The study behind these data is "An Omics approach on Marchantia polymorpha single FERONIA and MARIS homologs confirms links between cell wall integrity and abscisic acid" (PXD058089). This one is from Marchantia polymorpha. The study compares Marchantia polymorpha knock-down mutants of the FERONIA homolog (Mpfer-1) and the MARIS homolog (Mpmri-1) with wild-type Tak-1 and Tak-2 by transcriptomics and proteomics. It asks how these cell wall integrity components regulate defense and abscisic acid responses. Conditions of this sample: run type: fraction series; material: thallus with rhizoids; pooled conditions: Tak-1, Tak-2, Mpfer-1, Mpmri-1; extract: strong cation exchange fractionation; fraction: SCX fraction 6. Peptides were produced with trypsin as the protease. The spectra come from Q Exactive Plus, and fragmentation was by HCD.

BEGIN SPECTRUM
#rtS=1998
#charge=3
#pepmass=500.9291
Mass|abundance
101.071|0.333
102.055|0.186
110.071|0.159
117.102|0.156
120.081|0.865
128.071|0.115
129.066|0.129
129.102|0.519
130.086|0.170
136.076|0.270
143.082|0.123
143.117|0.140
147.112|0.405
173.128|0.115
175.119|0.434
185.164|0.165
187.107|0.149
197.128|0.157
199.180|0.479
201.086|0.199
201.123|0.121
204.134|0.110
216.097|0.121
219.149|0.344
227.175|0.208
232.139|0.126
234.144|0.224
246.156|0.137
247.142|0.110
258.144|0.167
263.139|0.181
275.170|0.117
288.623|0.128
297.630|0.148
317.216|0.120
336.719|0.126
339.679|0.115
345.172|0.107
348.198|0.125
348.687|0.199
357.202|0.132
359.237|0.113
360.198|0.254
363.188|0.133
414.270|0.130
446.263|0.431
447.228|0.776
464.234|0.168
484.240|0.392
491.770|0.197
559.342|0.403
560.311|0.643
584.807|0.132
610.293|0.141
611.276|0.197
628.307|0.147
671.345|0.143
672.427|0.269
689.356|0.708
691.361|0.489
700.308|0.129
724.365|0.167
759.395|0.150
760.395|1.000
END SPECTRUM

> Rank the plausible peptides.
QKDQQIAELSGQR - 0.99

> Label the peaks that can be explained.
175.119,y1
360.198,y3
447.228,y4
560.311,y5
689.356,y6
760.395,y7
628.307,b5
671.345,y6-H2O
120.081,b2-H2O^2
610.293,b5-H2O
611.276,b5-NH3
724.365,b6-NH3
101.071,a1
258.144,internal-LSG
102.055,imm. E